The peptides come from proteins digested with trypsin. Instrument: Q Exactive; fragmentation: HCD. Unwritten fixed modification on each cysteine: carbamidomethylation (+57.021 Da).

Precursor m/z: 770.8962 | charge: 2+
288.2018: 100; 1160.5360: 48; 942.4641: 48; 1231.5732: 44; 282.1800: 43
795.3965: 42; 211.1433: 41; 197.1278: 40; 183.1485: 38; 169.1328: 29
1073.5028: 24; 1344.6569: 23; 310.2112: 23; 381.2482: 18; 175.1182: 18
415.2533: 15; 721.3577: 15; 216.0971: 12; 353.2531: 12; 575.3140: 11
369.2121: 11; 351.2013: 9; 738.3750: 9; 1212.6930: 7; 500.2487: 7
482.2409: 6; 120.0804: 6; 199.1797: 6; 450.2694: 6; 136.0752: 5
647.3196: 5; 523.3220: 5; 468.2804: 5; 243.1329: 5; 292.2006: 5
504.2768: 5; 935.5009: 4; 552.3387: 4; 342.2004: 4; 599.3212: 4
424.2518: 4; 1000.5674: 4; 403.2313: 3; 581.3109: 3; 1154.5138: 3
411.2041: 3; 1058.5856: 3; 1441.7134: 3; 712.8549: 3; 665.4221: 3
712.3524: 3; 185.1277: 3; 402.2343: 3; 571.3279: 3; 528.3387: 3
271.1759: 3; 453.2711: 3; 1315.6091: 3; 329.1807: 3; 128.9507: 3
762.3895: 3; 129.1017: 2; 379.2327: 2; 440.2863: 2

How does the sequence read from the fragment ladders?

Precursor: m/z 770.8962; charge: 2+; neutral mass: 1539.778 Da.

y series from the C-terminal end, starting value H2O + H+ (19.018):
y1 175.1182: +156.1004 = R
y2 288.2018: +113.0836 = L/I
y3 403.2313: +115.0295 = D
y4 504.2768: +101.0455 = T
y5 575.3140: +71.0372 = A
y6 738.3750: +163.0610 = Y
y7 795.3965: +57.0215 = G
y8 942.4641: +147.0676 = F
y9 1073.5028: +131.0387 = M
y10 1160.5360: +87.0332 = S
y11 1231.5732: +71.0372 = A
y12 1344.6569: +113.0837 = L/I
y13 1441.7134: +97.0565 = P
The gap from the last y ion to the whole peptide (MH+) is 99.07, which corresponds to V

Beginning at a proton (1.007), read the b ions from the N-terminus:
b2 197.1278: +196.1205 = maybe P + V; order not shown
b3 310.2112: +113.0834 = L/I
b4 381.2482: +71.0370 = A
b5 468.2804: +87.0322 = S
b6 599.3212: +131.0408 = M

Match: VPLASMFGYATDIR, calculated mass 1539.776 Da. These steps cannot tell L from I.

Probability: 0.99
Fragment matches: 175.1182 (y1), 288.2018 (y2), 403.2313 (y3), 504.2768 (y4), 575.3140 (y5), 738.3750 (y6), 795.3965 (y7), 942.4641 (y8), 1073.5028 (y9), 1160.5360 (y10), 1231.5732 (y11), 1344.6569 (y12), 1441.7134 (y13), 721.3577 (y13 2+), 197.1278 (b2), 310.2112 (b3), 381.2482 (b4), 468.2804 (b5), 599.3212 (b6), 271.1759 (y2-NH3), 712.3524 (y13-H2O 2+), 292.2006 (b3-H2O), 450.2694 (b5-H2O), 581.3109 (b6-H2O), 169.1328 (a2), 353.2531 (a4), 440.2863 (a5), 571.3279 (a6), 183.1485 (internal PL-CO), 185.1277 (internal LA), 211.1433 (internal PL), 282.1800 (internal PLA), 369.2121 (internal PLAS), 500.2487 (internal PLASM), 647.3196 (internal PLASMF), 120.0804 (imm(F)), 136.0752 (imm(Y)), 712.8549 (y13-H2O 2+ isotope)